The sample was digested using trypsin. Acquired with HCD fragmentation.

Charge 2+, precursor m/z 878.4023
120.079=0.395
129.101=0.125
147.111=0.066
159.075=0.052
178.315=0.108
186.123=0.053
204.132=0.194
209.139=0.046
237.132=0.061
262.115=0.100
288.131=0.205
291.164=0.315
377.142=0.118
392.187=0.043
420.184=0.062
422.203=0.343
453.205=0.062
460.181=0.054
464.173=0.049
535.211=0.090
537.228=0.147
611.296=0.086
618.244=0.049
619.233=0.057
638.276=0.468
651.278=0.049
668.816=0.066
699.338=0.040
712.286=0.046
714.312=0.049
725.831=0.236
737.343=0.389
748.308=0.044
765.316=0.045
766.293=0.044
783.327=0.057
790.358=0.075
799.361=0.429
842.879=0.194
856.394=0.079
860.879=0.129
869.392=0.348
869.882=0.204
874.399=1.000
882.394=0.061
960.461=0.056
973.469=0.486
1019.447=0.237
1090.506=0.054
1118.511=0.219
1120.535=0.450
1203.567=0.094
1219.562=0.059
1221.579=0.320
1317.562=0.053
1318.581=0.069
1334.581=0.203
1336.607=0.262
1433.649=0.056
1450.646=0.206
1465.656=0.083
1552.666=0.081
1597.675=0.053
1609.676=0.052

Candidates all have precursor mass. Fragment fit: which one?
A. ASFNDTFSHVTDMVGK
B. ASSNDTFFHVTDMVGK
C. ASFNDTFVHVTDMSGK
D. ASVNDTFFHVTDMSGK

Which one? C, ASFNDTFVHVTDMSGK.

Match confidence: 99%
Assigned peaks: 120.08: immonium F, 129.10: y1-H2O, 147.11: y1, 159.08: b2, 186.12: y2-H2O, 204.13: y2, 209.14: int VH-CO, 237.13: int VH, 262.12: int FN, 288.13: b3-H2O, 291.16: y3, 377.14: int FND, 392.19: a4, 420.18: b4, 422.20: y4, 453.21: int HVTD, 464.17: int SFND, 535.21: b5, 537.23: y5, 611.30: y11^2+, 618.24: b6-H2O, 619.23: b6-NH3, 638.28: y6, 725.83: y13^2+, 737.34: y7, 765.32: b7-H2O, 766.29: b7-NH3, 783.33: b7, 790.36: y14-H2O^2+, 799.36: y14^2+, 842.88: y15^2+, 856.39: y8-H2O, 869.39: precursor-H2O^2+, 869.88: precursor-NH3^2+, 874.40: y8, 882.39: b8, 973.47: y9, 1019.45: b9, 1118.51: b10, 1120.54: y10, 1203.57: y11-H2O, 1219.56: b11, 1221.58: y11, 1317.56: b12-NH3, 1334.58: b12, 1336.61: y12, 1450.65: y13, 1552.67: b14, 1609.68: b15